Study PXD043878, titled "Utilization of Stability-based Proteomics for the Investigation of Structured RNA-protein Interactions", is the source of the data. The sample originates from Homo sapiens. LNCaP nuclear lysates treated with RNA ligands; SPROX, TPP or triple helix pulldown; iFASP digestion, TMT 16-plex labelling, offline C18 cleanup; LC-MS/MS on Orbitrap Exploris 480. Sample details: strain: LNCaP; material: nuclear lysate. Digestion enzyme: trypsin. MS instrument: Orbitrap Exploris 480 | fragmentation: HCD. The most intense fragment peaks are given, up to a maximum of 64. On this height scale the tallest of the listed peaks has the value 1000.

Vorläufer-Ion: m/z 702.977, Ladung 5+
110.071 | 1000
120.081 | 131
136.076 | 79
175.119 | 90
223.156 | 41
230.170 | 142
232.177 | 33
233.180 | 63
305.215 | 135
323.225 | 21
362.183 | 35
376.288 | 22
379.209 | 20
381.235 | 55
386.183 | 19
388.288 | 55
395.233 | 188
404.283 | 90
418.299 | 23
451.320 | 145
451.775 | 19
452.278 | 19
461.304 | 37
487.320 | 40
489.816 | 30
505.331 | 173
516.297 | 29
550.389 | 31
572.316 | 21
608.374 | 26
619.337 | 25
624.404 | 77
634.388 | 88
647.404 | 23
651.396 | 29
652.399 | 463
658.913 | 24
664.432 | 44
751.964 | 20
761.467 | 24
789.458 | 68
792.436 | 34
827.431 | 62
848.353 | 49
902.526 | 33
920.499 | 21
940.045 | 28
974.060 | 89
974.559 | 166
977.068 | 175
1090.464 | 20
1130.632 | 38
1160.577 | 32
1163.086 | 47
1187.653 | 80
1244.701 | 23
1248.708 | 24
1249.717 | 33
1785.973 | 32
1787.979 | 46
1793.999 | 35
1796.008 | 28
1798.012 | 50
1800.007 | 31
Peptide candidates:
* (+304.21)-VTFHIEPYSNRDDQNMYK(+304.21)NVK(+304.21) [90%]
Modifications: a TMTpro tag on the N-terminus, a TMTpro tag on K18 and a TMTpro tag on K21; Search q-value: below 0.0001; Precursor neutral mass: 3509.849 Da; Order taken from the database: P7-K18
Fragment ions: Imm-H (110.071) | Imm-F (120.081) | Imm-Y (136.076) | intact tag (305.215) | a1 (376.288) | internal-TFH (386.183) | b4 2+ (395.233) | b1 (404.283) | y1 (451.320) | b5 2+ (451.775) | b5 2+ iso1 (452.278) | b2-H2O (487.320) | b2 (505.331) | b6 2+ (516.297) | y2 (550.389) | a3 (624.404) | b3-H2O (634.388) | y3-NH3 (647.404) | b3 (652.399) | y3 (664.432) | a4 (761.467) | b4 (789.458) | y15 3+ (827.431)